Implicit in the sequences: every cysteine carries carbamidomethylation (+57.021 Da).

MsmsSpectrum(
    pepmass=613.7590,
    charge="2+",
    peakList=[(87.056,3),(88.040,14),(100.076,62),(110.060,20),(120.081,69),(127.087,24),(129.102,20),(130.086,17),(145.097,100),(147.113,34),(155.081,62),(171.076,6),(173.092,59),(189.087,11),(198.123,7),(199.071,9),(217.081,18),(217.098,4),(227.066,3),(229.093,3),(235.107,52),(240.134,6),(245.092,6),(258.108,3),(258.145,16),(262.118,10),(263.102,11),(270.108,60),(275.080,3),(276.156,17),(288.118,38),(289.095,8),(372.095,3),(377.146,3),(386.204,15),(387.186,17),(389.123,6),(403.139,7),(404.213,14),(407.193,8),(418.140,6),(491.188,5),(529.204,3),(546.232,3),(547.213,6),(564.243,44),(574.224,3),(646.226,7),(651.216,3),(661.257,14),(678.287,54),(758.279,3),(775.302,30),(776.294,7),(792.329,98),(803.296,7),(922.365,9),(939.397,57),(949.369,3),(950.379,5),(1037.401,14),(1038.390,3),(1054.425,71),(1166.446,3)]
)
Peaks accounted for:
147.113 y1
276.156 y2
404.213 y3
564.243 y4
678.287 y5
792.329 y6
939.397 y7
1054.425 y8
173.092 b2
288.118 b3
129.102 y1-18
130.086 y1-17
258.145 y2-18
386.204 y3-18
387.186 y3-17
546.232 y4-18
547.213 y4-17
661.257 y5-17
775.302 y6-17
922.365 y7-17
1037.401 y8-17
155.081 b2-18
270.108 b3-18
145.097 a2
189.087 internal TD-28
199.071 internal TD-18
217.081 internal TD
229.093 internal NN
235.107 internal DF-28
258.108 internal QE
262.118 internal FN
263.102 internal DF
275.080 internal NC
289.095 internal CQ
377.146 internal DFN
389.123 internal NNC
403.139 internal NCQ
418.140 internal CQE
491.188 internal DFNN
87.056 N immonium
88.040 D immonium
120.081 F immonium
776.294 y6-17 iso1
1038.390 y8-17 iso1
Interpretation: ATDFNNCQEK 0.99
Modifications: only the fixed ones
Theoretical neutral mass: 1225.5034 Da
Order not fixed by the main ion series: A1-T2

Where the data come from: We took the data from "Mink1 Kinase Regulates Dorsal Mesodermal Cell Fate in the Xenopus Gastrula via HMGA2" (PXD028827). Sample from Xenopus tropicalis. Conditions of this sample: material: whole embryo lysate, soluble fraction; genotype: mink1 crispant; treatment: Cas9 with mink1 sgRNA injection; time: stage 12. Instrument: LTQ Orbitrap Elite.